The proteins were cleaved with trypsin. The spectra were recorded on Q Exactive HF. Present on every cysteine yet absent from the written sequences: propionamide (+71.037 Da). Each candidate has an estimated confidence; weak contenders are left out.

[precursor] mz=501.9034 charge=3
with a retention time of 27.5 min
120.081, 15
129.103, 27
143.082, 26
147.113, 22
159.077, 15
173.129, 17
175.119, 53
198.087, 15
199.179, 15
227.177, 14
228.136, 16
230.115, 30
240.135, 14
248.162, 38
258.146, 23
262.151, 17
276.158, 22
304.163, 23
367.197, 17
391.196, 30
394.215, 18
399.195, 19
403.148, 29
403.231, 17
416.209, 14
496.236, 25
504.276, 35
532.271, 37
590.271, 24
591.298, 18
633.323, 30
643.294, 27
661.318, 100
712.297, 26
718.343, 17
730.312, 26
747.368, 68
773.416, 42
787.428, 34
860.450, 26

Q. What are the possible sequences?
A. MHQVM(+15.99)SIEEVER
Assignment confidence: 0.95
Runners-up: M(+15.99)HQVMSIEEVER - 0.05
Localization is not certain.

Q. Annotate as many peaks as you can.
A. 175.12 is y1; 304.16 is y2; 403.23 is y3; 532.27 is y4; 661.32 is y5; 496.24 is b4; 712.30 is b6-18